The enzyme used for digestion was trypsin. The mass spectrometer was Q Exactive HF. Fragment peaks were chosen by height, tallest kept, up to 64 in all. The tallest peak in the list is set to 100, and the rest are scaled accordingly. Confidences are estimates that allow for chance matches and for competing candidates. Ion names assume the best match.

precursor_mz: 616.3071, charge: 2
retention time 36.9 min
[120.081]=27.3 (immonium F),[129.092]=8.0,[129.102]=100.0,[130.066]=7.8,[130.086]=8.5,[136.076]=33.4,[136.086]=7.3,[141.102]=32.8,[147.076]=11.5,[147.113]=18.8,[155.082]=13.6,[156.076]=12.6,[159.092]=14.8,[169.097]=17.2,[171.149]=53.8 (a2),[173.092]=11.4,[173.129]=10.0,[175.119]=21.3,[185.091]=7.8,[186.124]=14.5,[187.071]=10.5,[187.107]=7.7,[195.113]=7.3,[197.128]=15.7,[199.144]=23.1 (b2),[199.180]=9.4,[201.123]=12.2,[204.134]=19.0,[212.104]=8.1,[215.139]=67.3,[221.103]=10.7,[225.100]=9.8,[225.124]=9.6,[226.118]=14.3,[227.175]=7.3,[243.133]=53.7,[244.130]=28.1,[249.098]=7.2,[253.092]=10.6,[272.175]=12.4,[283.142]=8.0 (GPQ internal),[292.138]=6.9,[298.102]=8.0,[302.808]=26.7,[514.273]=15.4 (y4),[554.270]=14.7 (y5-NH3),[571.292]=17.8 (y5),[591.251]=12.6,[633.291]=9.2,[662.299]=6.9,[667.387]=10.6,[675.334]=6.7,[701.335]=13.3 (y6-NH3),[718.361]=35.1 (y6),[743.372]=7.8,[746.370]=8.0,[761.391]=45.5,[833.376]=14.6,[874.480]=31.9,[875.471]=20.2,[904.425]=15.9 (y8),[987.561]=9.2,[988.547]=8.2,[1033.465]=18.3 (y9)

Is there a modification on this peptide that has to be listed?
No modification to report.

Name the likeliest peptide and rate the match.
VVEADFGPQRN - high

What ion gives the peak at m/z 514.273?
m/z 514.273: y4, the last 4 residues (PQRN), charge 1+.

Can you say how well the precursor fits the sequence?
Error +0.3 ppm vs. calculated m/z 616.3069.

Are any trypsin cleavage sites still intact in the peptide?
1 in total, after R10.